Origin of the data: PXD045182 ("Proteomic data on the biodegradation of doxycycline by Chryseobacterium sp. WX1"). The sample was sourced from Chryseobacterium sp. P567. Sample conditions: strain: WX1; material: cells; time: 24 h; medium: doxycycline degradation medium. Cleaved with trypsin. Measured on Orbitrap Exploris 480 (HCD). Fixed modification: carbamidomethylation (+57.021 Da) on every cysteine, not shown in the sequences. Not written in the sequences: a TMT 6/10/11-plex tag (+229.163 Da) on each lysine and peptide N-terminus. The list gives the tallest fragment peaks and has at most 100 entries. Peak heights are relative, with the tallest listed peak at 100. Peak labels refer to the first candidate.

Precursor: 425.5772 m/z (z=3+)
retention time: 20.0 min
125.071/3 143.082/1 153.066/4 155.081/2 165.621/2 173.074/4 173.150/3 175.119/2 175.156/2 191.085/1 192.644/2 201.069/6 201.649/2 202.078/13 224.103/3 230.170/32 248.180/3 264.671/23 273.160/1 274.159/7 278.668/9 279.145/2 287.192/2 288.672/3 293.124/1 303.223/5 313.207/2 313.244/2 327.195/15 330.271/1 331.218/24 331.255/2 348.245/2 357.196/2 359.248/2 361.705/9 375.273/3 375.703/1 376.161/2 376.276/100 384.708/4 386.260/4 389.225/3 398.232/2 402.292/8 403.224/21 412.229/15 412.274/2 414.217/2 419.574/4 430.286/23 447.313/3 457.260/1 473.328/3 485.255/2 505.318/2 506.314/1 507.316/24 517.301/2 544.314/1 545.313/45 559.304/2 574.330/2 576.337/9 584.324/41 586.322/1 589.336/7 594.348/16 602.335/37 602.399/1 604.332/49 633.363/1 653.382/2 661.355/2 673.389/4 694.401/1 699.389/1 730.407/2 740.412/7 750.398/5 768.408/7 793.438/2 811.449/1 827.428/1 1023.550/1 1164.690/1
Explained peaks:
376.276: y1
507.316: y2
576.337: y3
288.672: y3^2
673.389: y4
730.407: y5
331.218: b1
430.286: b2
545.313: b3
602.335: b4
699.389: b5
768.408: b6
359.248: y1-17
357.196: y5-17^2
827.428: y6-18
414.217: y6-18^2
412.274: b2-18
584.324: b4-18
750.398: b6-18
303.223: a1
402.292: a2
740.412: a6
419.574: precursor-18^3
155.081: int(GP)
173.074: int(S(-18.01)M-28)
201.069: int(S(-18.01)M)
224.103: int(GPS(-18.01))
230.170: tag ion
Best match: TVDGPS(-18.01)MK
Estimated confidence: good
Also possible: nothing close
Chemical formula: C50[13C]8H97N11[15N]2O16S
Theoretical neutral mass: 1273.7106 Da
Precursor mass error: -0.7 ppm
Cleavages seen: 7 of 7
Observed mass: 1273.710 Da
Residues the ladder does not order: none